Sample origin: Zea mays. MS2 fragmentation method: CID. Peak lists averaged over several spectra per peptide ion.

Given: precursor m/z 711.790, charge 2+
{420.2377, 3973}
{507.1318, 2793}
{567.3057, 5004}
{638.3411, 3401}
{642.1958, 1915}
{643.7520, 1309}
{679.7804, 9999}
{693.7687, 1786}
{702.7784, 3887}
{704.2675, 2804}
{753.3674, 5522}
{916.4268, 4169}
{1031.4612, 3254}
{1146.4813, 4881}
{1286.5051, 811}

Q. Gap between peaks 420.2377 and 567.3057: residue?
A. Observed difference: 147.0680. Matching residue: phenylalanine (F). Residue mass: 147.0684.

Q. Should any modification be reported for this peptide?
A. Yes, report oxidation on M1.

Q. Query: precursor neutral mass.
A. (m/z − 1.00728) × 2 = 1421.565 Da.

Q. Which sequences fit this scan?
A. M[Oxidation]EDDYDAFTATK
Match confidence: confident

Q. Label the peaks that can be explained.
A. 420.2377 is y4+; 507.1318 is b4+; 567.3057 is y5+; 638.3411 is y6+; 679.7804 is precursor-CH4SO++; 702.7784 is precursor-H2O++; 753.3674 is y7+; 916.4268 is y8+; 1031.4612 is y9+; 1146.4813 is y10+

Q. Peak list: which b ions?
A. b4.

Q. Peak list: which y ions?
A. y4, y5, y6, y7, y8, y9 and y10.

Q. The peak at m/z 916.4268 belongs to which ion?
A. m/z 916.4268 represents y8+, namely the last 8 residues (YDAFTATK), charge 1+.